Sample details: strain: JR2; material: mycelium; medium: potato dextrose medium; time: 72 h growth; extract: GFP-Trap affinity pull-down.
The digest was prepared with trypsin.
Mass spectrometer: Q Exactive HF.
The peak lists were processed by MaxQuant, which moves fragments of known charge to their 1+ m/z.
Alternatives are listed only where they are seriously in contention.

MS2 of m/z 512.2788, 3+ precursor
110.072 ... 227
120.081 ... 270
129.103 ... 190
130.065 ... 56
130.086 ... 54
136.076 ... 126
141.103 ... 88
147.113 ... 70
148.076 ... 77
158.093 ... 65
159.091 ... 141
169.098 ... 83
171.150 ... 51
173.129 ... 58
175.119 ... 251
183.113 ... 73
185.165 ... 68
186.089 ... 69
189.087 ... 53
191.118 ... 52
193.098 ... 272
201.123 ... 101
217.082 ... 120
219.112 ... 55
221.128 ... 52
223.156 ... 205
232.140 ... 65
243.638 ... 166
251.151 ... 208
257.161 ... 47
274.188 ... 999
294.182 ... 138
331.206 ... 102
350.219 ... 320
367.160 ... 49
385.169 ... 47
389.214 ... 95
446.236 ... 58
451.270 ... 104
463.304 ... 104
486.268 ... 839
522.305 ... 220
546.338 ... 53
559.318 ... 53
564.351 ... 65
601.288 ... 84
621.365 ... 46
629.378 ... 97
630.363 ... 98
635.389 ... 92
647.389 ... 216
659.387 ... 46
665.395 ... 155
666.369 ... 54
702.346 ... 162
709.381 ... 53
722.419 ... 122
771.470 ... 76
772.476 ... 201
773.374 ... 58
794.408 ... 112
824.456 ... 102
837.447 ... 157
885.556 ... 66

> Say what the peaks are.
175.119 [y1], 274.188 [y2], 389.214 [y3], 486.268 [y4], 243.638 [y4^2], 601.288 [y5], 702.346 [y6], 773.374 [y7], 350.219 [b3], 463.304 [b4], 564.351 [b5], 665.395 [b6], 158.093 [y1-17], 257.161 [y2-17], 546.338 [b5-18], 647.389 [b6-18], 185.165 [a2], 141.103 [int PA-28], 169.098 [int PA], 189.087 [int TD-28], 217.082 [int TD], 223.156 [int HL-28], 251.151 [int HL], 385.169 [int PATD], 451.270 [int VHLT], 110.072 [immonium H]

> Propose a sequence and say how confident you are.
LVHLTTPATDPDVR
Match confidence: firm, 99%

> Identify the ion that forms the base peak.
What appears at m/z 274.188 is y2, namely the last 2 residues (VR), charge 1+.

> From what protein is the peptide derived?
Methylcrotonoyl-CoA carboxylase subunit alpha (BJF96_g6294, A0A2J8FHI3), residues 393 to 406.

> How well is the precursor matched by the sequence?
Against the calculated m/z of 512.2790, the error is -0.3 ppm.